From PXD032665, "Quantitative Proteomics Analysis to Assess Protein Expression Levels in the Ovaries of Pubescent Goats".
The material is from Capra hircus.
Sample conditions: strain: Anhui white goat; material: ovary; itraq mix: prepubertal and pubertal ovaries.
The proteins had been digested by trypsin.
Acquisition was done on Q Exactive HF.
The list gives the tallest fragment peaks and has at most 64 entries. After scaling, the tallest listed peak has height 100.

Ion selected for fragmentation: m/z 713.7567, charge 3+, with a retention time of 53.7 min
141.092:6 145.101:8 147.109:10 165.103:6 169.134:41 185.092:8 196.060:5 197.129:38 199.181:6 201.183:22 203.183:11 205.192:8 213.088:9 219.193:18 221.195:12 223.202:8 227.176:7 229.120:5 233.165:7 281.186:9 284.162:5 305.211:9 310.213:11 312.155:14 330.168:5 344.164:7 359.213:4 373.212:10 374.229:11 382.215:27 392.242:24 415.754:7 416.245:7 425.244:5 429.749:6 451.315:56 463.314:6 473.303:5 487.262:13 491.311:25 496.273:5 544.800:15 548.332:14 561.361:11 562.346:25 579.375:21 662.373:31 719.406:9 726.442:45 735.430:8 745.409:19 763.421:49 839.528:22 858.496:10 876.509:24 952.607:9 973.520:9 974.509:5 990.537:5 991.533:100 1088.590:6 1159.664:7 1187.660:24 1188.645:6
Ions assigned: b_7 991.533, y_1 451.315, b_5 763.421, y_3 726.442, int. PV-CO 169.134, int. PV 197.129, b_4 662.373, b_2 491.311, y_2-NH3 562.346, b_1 392.242, b_9 1187.660, b_6 876.509, y_4 839.528, y_2 579.375, b_5-H2O 745.409, b_3 548.332, int. DPV 312.155, int. PVI 310.213, y_2-H2O 561.361, b_6-H2O 858.496, whole tag 305.211, int. DP 213.088, y_5 952.607, b_7-H2O 973.520, int. DP-CO 185.092, a_5 735.430, a_9 1159.664, int. IL 227.176, a_2 463.314, b_8 1088.590, int. IL-CO 199.181, b_2-H2O 473.303, b_7-NH3 974.509
Peptide call: (+304.21)-SVGNTIDPVILFQK(+304.21)
Probability: 99%
Mods: an iTRAQ 8-plex tag on the N-terminus and an iTRAQ 8-plex tag on K14
Chemical formula: C84[13C]14H163N23[15N]2O27
Theoretical neutral mass: 2138.2561 Da
Precursor error: -3.6 ppm
Intensity explained: 71%
Bonds covered: 13 of 13
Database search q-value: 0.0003